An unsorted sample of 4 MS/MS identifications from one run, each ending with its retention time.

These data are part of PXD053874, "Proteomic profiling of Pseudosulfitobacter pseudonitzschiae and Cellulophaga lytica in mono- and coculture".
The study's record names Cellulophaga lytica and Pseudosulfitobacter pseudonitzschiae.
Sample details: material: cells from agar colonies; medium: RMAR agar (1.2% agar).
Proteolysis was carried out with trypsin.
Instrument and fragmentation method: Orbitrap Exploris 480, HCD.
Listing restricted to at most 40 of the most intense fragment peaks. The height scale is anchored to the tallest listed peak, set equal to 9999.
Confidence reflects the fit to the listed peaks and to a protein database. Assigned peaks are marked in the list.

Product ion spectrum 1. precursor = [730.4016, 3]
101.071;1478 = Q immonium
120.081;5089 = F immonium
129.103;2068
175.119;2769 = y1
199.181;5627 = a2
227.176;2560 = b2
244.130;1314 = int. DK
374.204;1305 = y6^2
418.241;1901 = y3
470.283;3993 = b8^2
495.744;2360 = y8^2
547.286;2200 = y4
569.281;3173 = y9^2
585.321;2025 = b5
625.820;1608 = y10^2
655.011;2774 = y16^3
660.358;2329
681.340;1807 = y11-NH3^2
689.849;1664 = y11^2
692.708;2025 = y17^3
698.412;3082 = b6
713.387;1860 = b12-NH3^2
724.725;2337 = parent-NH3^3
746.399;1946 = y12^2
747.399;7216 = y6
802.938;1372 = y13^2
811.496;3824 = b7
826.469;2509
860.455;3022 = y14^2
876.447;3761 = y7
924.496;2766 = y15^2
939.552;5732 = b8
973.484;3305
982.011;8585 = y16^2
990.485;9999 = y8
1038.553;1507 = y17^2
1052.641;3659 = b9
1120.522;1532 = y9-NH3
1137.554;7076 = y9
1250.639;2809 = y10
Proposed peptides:
1. LLDKDLLQLFNESLEKDR, 0.99
Elution time: 43.8 minutes

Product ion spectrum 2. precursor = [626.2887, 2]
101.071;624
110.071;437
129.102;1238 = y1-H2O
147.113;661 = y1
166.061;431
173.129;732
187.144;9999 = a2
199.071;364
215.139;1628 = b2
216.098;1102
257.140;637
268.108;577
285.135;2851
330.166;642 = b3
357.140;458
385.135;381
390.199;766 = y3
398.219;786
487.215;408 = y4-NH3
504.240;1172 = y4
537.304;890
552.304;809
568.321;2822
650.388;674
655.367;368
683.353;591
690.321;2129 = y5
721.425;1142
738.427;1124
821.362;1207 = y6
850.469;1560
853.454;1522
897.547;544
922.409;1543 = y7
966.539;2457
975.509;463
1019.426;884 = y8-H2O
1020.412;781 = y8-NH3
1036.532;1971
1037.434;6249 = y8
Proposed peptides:
1. TIDTMWNNEK, 0.99
Probable second peptide in the scan: FHLDGIPPAQR/2 at m/z 625.84, with b2 285.135, b3 398.219, y5 568.321, b6 683.353, y7 738.427, y8 853.454, y9 966.539
Elution time: 25.3 minutes

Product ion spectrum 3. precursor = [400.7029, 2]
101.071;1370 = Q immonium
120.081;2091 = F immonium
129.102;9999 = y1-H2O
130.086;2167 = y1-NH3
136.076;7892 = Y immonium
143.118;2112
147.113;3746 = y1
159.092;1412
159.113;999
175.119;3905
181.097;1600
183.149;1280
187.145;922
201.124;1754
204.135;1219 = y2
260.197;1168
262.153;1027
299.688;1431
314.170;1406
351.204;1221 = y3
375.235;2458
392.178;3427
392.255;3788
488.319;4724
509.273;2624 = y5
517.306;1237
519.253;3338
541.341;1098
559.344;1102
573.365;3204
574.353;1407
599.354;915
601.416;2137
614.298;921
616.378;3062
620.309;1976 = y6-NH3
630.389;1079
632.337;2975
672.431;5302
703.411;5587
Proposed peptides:
1. YQSAFGK, 0.99
Elution time: 14.0 minutes

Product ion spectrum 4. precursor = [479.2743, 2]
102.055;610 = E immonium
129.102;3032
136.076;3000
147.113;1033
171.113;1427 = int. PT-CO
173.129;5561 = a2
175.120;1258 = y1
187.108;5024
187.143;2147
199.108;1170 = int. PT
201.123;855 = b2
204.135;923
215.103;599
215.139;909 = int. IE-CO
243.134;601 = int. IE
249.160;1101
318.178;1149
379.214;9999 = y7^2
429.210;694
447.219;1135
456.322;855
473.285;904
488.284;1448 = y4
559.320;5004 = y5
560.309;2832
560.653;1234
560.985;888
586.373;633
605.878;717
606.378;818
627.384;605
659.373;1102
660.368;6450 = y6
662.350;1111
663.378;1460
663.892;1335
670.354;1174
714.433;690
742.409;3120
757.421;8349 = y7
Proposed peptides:
1. SIPTAAIER, 0.99
Probable second peptide in the scan: YIKEQIVIENGK/3 at m/z 478.61, with y1 147.113, y2 204.135, y3 318.178, y4 447.219, y5 560.309, y6 659.373, b5 662.350
Elution time: 19.0 minutes